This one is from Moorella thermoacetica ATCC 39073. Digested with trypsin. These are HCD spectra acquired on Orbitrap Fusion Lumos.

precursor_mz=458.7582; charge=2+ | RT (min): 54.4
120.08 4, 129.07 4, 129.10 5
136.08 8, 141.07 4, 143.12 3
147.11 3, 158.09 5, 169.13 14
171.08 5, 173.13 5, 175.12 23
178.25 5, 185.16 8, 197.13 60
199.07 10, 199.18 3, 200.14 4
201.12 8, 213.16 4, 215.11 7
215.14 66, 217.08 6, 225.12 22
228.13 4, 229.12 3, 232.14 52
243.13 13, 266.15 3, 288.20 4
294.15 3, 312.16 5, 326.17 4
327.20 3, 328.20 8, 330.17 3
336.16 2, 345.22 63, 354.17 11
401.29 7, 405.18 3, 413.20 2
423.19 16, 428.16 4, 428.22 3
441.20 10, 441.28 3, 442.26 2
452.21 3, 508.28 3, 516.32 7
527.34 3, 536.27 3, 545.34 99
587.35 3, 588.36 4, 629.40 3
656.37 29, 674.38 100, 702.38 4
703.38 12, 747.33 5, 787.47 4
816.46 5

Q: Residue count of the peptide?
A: 8 residues in total.

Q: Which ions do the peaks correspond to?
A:
- 158.09: y1-17
- 173.13: internal SL-28
- 175.12: y1
- 199.07: internal ES-18
- 201.12: internal SL
- 215.11: y2-17
- 215.14: a2
- 217.08: internal ES
- 225.12: b2-18
- 232.14: y2
- 243.13: b2
- 312.16: internal LES-18
- 328.20: y3-17
- 330.17: internal LES
- 345.22: y3
- 354.17: b3-18
- 441.20: b4-18
- 441.28: y4-17
- 527.34: y5-18
- 545.34: y5
- 656.37: y6-18
- 674.38: y6
- 787.47: y7

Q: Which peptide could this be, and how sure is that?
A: ELESLLGR
Confidence in the match: near certain, 99%
Probable second peptide in the scan: KPDQYDLDLIR (3+), giving y2 288.20, y3 401.29, y4 516.32, y5 629.40, b6 747.33